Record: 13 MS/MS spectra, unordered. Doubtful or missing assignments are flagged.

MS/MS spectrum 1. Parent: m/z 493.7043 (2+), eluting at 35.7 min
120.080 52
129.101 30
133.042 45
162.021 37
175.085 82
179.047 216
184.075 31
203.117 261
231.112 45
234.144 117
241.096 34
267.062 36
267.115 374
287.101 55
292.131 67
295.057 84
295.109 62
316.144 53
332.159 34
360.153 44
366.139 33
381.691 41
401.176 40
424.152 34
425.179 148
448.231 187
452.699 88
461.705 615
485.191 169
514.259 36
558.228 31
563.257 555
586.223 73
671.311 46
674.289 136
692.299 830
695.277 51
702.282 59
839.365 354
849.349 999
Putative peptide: M(ox)FEDRLC(cam)
Conf.: very strong
Modified residues: oxidation on M1 and carbamidomethylation on C7
Order taken from the database: none
Assigned peaks:
* 120.08 = Imm-F
* 133.04 = Imm-C(cam)
* 179.05 = y1
* 231.11 = b2-64
* 267.12 = a2
* 292.13 = y2
* 295.11 = b2
* 360.15 = b3-64
* 401.18 = int EDR
* 424.15 = b3
* 448.23 = y3
* 461.71 = p-64(2+)
* 485.19 = p-17(2+)
* 514.26 = int EDRL
* 563.26 = y4
* 674.29 = y5-18
* 692.30 = y5
* 695.28 = b5
* 839.37 = y6

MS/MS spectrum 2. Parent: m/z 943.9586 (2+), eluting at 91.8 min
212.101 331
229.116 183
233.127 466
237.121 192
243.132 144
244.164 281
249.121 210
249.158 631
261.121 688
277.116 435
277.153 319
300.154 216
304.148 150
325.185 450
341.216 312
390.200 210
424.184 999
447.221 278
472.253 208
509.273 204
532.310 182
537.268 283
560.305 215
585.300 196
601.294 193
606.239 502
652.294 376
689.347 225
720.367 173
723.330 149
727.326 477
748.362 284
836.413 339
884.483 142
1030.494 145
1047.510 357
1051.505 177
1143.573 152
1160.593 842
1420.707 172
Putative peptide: FELGLEFPNLPYYIDG
Conf.: very strong
Modified residues: none
Order taken from the database: F1-E2, P8-N9, P11-Y12, I14-G16
Assigned peaks:
* 249.12 = a2
* 277.12 = b2
* 300.15 = int ELG
* 304.15 = y3
* 325.19 = int PNL
* 390.20 = b3
* 424.18 = int PYY
* 447.22 = b4
* 472.25 = int FPNL
* 532.31 = a5
* 537.27 = int LPYY
* 560.31 = b5
* 585.30 = int PNLPY
* 652.29 = int PYYID
* 689.35 = b6
* 727.33 = y6
* 748.36 = int PNLPYY
* 836.41 = b7
* 1047.51 = b9
* 1051.51 = y9
* 1143.57 = b10-17
* 1160.59 = b10
* 1420.71 = b12

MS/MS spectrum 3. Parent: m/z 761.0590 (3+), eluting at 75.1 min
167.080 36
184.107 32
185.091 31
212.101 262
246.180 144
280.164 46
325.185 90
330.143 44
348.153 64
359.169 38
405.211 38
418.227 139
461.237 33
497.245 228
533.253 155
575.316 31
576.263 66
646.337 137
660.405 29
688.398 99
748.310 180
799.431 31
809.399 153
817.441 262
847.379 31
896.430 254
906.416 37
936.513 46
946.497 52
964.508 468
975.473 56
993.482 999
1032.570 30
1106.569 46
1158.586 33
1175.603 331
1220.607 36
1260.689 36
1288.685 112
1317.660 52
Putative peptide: KFELGLEFPNLPSYIDGDVK
Conf.: moderate
Assigned peaks:
* 167.08 = int PS-18
* 184.11 = int PN-28
* 185.09 = int PS
* 212.10 = int PN
* 246.18 = y2
* 325.19 = int PNL
* 330.14 = int PSY-18
* 348.15 = int PSY
* 359.17 = int FPN
* 405.21 = b3
* 418.23 = y4
* 461.24 = int LPSY
* 497.25 = y9(2+)
* 533.25 = y5
* 575.32 = b5
* 576.26 = int PSYID
* 646.34 = y6
* 660.41 = a6
* 688.40 = b6
* 799.43 = b7-18
* 809.40 = y7
* 817.44 = b7
* 896.43 = y8
* 936.51 = a8
* 946.50 = b8-18
* 964.51 = b8
* 975.47 = y9-18
* 993.48 = y9
* 1106.57 = y10
* 1158.59 = b10-17
* 1175.60 = b10
* 1220.61 = y11
* 1260.69 = a11
* 1288.69 = b11
* 1317.66 = y12

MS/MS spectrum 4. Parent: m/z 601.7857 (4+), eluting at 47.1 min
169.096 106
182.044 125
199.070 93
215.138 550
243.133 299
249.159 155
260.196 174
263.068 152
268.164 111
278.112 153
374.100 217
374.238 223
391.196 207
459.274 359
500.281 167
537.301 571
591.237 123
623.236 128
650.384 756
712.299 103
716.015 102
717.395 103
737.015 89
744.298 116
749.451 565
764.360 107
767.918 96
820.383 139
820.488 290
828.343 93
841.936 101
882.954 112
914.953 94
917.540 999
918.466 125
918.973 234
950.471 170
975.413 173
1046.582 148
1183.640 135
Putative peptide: IEDM(ox)AMM(diox)THLHEPAVLYNLK
Conf.: weak
Next best: IEDM(ox)AM(diox)MTHLHEPAVLYNLK, very weak
The site of the modification is ambiguous.
Assigned peaks, taking the likeliest candidate:
* 169.10 = int PA
* 215.14 = a2
* 243.13 = b2
* 260.20 = y2
* 263.07 = int DM(ox)
* 268.16 = int PAV
* 278.11 = int YN
* 374.24 = y3
* 391.20 = int LYN
* 459.27 = y8(2+)
* 537.30 = y4
* 650.38 = y5
* 717.40 = y12(2+)
* 744.30 = b12(2+)
* 749.45 = y6
* 767.92 = y13(2+)
* 820.49 = y7
* 828.34 = b14(2+)
* 914.95 = y15(2+)
* 917.54 = y8
* 950.47 = y16(2+)
* 1046.58 = y9
* 1183.64 = y10

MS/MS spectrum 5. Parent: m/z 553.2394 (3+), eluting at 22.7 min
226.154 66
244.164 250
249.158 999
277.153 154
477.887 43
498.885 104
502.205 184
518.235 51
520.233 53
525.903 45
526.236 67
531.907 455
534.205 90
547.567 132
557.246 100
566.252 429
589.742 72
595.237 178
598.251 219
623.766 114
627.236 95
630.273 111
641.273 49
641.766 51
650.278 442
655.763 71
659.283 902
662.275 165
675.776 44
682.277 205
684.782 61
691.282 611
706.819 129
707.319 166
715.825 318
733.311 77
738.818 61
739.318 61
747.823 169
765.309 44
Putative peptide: unassigned

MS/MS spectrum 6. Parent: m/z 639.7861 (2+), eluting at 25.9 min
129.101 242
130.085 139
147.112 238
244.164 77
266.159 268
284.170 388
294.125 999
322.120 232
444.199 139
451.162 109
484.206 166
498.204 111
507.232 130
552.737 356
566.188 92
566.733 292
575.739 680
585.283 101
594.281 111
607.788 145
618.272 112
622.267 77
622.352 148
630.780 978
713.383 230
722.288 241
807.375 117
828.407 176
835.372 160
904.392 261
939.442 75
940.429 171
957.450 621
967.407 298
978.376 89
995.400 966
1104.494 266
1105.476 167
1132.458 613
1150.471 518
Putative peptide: (carb)-MFEDRLC(cam)HK
Conf.: moderate
Assigned peaks:
* 129.10 = y1-18
* 130.09 = y1-17
* 147.11 = y1
* 266.16 = y2-18
* 284.17 = y2
* 294.13 = a2
* 322.12 = b2
* 444.20 = y3
* 451.16 = b3
* 498.20 = b7(2+)
* 566.19 = b4
* 566.73 = b8(2+)
* 630.78 = p-18(2+)
* 713.38 = y5
* 722.29 = b5
* 807.38 = a6
* 828.41 = y6
* 835.37 = b6
* 939.44 = y7-18
* 940.43 = y7-17
* 957.45 = y7
* 967.41 = a7
* 978.38 = b7-17
* 995.40 = b7
* 1132.46 = b8

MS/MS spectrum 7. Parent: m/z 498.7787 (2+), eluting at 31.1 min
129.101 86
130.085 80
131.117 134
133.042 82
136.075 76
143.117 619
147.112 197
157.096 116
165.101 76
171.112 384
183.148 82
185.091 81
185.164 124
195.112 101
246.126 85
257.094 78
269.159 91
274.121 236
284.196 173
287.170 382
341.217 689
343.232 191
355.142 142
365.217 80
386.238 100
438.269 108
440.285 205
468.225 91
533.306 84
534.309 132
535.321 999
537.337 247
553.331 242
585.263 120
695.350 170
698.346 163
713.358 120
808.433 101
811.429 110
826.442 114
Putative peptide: AVLC(cam)P(ox)PPVK
Conf.: moderate
Next best: AVLC(cam)PP(ox)PVK, very weak
The site of the modification is ambiguous.
Assigned peaks, taking the likeliest candidate:
* 129.10 = y1-18
* 130.09 = y1-17
* 133.04 = Imm-C(cam)
* 143.12 = a2
* 147.11 = y1
* 171.11 = b2
* 284.20 = b3
* 343.23 = y3
* 440.29 = y4
* 553.33 = y5
* 713.36 = y6
* 826.44 = y7

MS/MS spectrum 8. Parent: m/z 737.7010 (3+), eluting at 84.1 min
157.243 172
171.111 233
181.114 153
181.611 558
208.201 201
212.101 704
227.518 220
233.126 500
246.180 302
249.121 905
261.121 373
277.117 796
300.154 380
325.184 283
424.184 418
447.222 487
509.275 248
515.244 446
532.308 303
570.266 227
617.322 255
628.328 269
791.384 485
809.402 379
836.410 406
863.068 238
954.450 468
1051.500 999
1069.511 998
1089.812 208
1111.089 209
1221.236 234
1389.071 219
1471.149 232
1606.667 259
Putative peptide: none found

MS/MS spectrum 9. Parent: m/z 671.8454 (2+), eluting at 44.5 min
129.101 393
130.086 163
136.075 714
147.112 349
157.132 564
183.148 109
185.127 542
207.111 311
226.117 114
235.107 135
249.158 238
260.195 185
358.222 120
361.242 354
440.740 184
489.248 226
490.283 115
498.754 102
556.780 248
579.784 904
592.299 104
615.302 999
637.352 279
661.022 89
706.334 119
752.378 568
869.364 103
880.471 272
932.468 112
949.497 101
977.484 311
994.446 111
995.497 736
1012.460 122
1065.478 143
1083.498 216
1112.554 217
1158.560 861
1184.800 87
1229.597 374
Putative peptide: IAYS(fo)KDFETLK
Conf.: strong
Modified residues: formylation on S4
Order taken from the database: none
Assigned peaks:
* 129.10 = y1-18
* 130.09 = y1-17
* 136.08 = Imm-Y
* 147.11 = y1
* 157.13 = a2
* 185.13 = b2
* 207.11 = int AY-28
* 235.11 = int AY
* 260.20 = y2
* 361.24 = y3
* 440.74 = y7(2+)
* 489.25 = y8-18(2+)
* 490.28 = y4
* 579.78 = y9(2+)
* 615.30 = y10(2+)
* 637.35 = y5
* 706.33 = b6
* 752.38 = y6
* 880.47 = y7
* 977.48 = y8-18
* 995.50 = y8
* 1065.48 = b9-18
* 1083.50 = b9
* 1158.56 = y9
* 1229.60 = y10

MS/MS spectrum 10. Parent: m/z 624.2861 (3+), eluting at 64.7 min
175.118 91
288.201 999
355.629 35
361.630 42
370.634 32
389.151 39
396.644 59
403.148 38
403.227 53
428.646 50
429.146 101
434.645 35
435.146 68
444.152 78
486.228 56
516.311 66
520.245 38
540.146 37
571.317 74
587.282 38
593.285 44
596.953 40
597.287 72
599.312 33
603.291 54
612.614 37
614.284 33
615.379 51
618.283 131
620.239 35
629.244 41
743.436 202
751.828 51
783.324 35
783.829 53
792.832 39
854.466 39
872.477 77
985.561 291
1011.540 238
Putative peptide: no peptide assigned

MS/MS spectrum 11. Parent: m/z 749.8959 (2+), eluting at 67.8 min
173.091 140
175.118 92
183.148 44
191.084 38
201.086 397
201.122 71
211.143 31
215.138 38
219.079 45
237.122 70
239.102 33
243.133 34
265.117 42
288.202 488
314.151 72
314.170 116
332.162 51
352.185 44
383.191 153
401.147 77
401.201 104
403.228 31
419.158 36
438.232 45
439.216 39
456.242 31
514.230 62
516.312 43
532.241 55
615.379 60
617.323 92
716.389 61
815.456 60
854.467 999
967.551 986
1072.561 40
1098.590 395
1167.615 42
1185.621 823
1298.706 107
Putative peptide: AEISMLE(-h2o)GAVLDIR
Conf.: strong
Modified residues: dehydration on E7
Order taken from the database: A1-E2, E7-A9
Assigned peaks:
* 173.09 = a2
* 175.12 = y1
* 191.08 = int SM-28
* 201.09 = b2
* 201.12 = int IS
* 215.14 = int EI-28
* 219.08 = int SM
* 243.13 = int EI
* 288.20 = y2
* 314.15 = int ISM-18
* 314.17 = b3
* 332.16 = int ISM
* 383.19 = b4-18
* 401.20 = b4
* 403.23 = y3
* 514.23 = b5-18
* 516.31 = y4
* 532.24 = b5
* 615.38 = y5
* 854.47 = y8
* 967.55 = y9
* 1098.59 = y10
* 1167.62 = y11-18
* 1185.62 = y11
* 1298.71 = y12

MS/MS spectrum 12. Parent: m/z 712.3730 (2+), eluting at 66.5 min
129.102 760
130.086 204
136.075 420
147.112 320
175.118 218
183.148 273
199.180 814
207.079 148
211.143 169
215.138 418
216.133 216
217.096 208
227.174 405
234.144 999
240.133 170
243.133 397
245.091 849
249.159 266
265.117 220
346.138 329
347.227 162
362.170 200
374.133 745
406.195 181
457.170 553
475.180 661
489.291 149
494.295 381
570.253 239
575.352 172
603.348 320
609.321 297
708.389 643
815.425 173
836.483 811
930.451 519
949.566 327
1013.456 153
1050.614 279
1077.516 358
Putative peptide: D(-h2o)FETLKVDFLSK
Conf.: strong
Modified residues: dehydration on D1
Order taken from the database: D1-F2
Assigned peaks:
* 129.10 = y1-18
* 130.09 = y1-17
* 147.11 = y1
* 215.14 = int TL
* 216.13 = y2-18
* 217.10 = a2
* 234.14 = y2
* 245.09 = b2
* 346.14 = a3
* 347.23 = y3
* 362.17 = int VDF
* 374.13 = b3
* 457.17 = b4-18
* 475.18 = b4
* 494.30 = y4
* 570.25 = b5-18
* 609.32 = y5
* 708.39 = y6
* 815.43 = b7
* 836.48 = y7
* 930.45 = b8
* 949.57 = y8
* 1050.61 = y9
* 1077.52 = b9

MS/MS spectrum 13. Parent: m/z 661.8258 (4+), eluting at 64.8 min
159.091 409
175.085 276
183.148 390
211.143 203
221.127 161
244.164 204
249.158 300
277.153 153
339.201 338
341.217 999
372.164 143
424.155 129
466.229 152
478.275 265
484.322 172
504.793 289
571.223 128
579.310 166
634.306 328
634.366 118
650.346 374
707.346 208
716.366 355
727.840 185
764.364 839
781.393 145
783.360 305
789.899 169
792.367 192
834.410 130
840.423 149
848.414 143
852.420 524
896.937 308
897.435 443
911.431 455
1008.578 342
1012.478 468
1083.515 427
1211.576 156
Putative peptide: SSKYIAW(ox)PLQGWQATFGGGDHPPK
Conf.: strong
Modified residues: oxidation on W7
Order taken from the database: S1-Y4, L9-Q10, G11-W12, G18-D20, P23-K24
Assigned peaks:
* 159.09 = Imm-W
* 183.15 = int PL-28
* 211.14 = int PL
* 244.16 = y2
* 249.16 = int YI-28
* 277.15 = int YI
* 339.20 = int PLQ
* 341.22 = y3
* 372.16 = int QGW
* 466.23 = b4
* 478.28 = y4
* 579.31 = b5
* 650.35 = b6
* 707.35 = y7
* 727.84 = y14(2+)
* 764.36 = y8
* 781.39 = b13(2+)
* 783.36 = y15-17(2+)
* 834.41 = b7-18
* 848.41 = y16(2+)
* 852.42 = b7
* 896.94 = y17(2+)
* 897.44 = y17(2+) M+1
* 911.43 = y9
* 1012.48 = y10
* 1083.52 = y11
* 1211.58 = y12

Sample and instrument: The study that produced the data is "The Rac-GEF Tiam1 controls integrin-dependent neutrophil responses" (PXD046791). Species: Mus musculus. The study asks how the Rac-GEF Tiam1 controls neutrophil adhesion, migration and effector responses. Proteins binding nucleotide-free GST-Rac1-G15A were pulled down from fMLP-stimulated wild type and Tiam1 knockout mouse neutrophils and identified by mass spectrometry. Conditions of this sample: material: neutrophils; treatment: fMLP; bait GST-Rac1-G15A; extract: GST-Rac1-G15A pull-down, high-pH reversed-phase fractions. Enzyme used for proteolysis: trypsin. Measured on Orbitrap Fusion Lumos (HCD).